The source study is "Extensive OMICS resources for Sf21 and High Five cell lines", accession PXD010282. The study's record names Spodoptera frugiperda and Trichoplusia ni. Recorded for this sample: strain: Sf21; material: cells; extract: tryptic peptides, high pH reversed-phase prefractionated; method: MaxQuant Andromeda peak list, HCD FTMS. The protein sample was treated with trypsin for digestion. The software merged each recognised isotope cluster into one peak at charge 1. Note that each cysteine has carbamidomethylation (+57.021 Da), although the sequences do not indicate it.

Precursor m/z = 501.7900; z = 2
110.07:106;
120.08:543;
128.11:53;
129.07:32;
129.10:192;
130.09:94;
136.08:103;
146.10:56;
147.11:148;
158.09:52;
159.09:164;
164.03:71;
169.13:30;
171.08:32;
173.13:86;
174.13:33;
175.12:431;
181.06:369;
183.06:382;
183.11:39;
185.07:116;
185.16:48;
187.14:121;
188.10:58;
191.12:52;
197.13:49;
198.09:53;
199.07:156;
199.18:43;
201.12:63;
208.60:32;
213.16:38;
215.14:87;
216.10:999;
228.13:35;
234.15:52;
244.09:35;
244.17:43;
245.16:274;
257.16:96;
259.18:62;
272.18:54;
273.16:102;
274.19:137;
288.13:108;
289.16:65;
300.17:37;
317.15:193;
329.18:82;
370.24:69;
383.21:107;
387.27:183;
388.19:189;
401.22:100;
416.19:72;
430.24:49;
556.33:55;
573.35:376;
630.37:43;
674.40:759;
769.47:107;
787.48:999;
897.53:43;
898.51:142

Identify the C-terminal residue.
R (arginine).

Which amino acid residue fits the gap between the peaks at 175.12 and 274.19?
The step is 99.07; valine (V) has residue mass 99.07 and matches it.

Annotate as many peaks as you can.
158.09 y(1)-NH3+, 159.09 immonium W, 175.12 y(1)+, 185.16 internal IV-CO, 187.14 internal LT-CO, 188.10 a(2)+, 197.13 internal LT-H2O, 198.09 b(2)-H2O+, 199.07 b(2)-NH3+, 213.16 internal IV, 215.14 internal LT, 216.10 b(2)+, 257.16 y(2)-NH3+, 272.18 internal WI-CO, 274.19 y(2)+, 288.13 internal TW, 300.17 internal WI, 329.18 b(3)+, 370.24 y(3)-NH3+, 383.21 internal LTW-H2O, 387.27 y(3)+, 401.22 internal LTW, 556.33 y(4)-NH3+, 573.35 y(4)+, 674.40 y(5)+, 769.47 y(6)-H2O+, 787.48 y(6)+, 897.53 y(7)-H2O+, 898.51 y(7)-NH3+

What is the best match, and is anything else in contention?
SQLTWIVR
Probability: 99%
Competing matches: none close

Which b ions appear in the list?
b2 and b3.

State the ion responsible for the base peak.
The ion b(2)+ gives the peak at m/z 216.10; it corresponds to the first 2 residues (SQ), charge 1+.